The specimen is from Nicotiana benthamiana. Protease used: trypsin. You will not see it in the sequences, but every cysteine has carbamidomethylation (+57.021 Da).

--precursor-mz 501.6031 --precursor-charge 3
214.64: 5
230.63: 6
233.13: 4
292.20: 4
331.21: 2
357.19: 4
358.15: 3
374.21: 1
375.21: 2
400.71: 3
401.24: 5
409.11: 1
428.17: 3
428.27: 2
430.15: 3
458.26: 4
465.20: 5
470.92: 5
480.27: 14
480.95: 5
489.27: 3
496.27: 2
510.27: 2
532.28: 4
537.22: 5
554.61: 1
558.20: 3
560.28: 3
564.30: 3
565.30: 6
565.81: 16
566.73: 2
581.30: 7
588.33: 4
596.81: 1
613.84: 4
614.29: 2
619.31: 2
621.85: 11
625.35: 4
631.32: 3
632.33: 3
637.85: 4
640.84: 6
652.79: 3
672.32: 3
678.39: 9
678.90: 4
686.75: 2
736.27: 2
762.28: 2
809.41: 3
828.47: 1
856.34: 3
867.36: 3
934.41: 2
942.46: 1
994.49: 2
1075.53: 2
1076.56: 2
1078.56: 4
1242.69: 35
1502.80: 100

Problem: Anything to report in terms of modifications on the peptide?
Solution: Yes, report oxidation on M1.

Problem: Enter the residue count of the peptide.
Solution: Peptide length = 12 residues.

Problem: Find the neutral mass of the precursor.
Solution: By the relation M = (m/z − 1.00728) × 3, M is 1501.787 Da.

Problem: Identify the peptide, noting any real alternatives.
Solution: M[+15.9949]LLTLDEKDPRR - 99%

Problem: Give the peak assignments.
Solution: 214.64 y3²⁺, 374.21 b3, 400.71 y6²⁺, 428.27 y3, 480.27 p-CH4SO³⁺, 565.30 y9²⁺, 588.33 b5, 621.85 y10²⁺, 678.39 y11²⁺, 1075.53 b9, 1242.69 y10, 1502.80 p

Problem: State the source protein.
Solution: 40S ribosomal protein S9-2 (LOC104227691, A0A1U7WE95, Nicotiana sylvestris), residues 60 to 71; number of other genes with the same peptide: 4.

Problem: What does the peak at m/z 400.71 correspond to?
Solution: At m/z 400.71 the ion is y6²⁺, which denotes the last 6 residues (EKDPRR), charge 2+.

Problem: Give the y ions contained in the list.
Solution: y3, y6, y9, y10 and y11.

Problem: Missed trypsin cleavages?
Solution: The sequence shows 2: after K8 and R11.